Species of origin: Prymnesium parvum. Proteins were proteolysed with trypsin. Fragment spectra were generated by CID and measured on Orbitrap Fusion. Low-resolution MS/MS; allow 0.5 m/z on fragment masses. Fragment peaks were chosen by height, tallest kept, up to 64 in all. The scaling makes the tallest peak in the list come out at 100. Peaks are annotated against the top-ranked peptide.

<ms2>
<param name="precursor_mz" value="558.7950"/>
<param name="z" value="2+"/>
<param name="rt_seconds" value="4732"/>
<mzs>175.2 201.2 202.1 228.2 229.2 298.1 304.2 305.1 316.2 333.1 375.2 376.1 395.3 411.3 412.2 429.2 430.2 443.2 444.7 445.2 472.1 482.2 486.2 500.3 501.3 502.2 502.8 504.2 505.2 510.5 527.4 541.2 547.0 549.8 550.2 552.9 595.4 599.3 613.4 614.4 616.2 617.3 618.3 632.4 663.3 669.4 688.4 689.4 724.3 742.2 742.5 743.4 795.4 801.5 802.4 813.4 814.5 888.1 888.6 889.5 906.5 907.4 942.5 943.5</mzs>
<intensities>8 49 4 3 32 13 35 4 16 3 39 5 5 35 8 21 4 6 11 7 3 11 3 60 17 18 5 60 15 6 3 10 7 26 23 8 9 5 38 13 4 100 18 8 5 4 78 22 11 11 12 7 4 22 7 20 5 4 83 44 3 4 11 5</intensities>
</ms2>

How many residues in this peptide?
Residues: 10.

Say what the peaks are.
y1 +R = 175.2, y2 +E = 304.2, y3 +A = 375.2, y4 +E = 504.2, y5 +L = 617.3, y6 +A = 688.4, y7 +L = 801.5, y8 +S = 888.6, y8²⁺ = 444.7, b2 +DI = 229.2, b3 +S = 316.2, b4 +L = 429.2, b5 +A = 500.3, b6 +L = 613.4, b7 +E = 742.5, b8 +A = 813.4, b9 +E = 942.5, y4-H2O = 486.2, y5-H2O = 599.3, b3-H2O = 298.1, b4-H2O = 411.3, b5-H2O = 482.2, b6-H2O = 595.4, b7-H2O = 724.3, b8-H2O = 795.4, a2 = 201.2, precursor-H2O²⁺ = 549.8, y3 isotope = 376.1, b4-H2O isotope = 412.2, b4 isotope = 430.2, b5 isotope = 501.3, y4 isotope = 505.2, b6 isotope = 614.4, y5 isotope = 618.3, y6 isotope = 689.4, b7 isotope = 743.4, y7 isotope = 802.4, b8 isotope = 814.5, y8 isotope = 889.5, b9 isotope = 943.5

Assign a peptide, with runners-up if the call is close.
DISLALEAER
Confidence: 0.99

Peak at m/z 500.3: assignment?
The annotation at m/z 500.3 is b5, which stands for the first 5 residues (DISLA), charge 1+.

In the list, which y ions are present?
y1, y2, y3, y4, y5, y6, y7 and y8.

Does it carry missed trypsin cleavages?
No site was missed.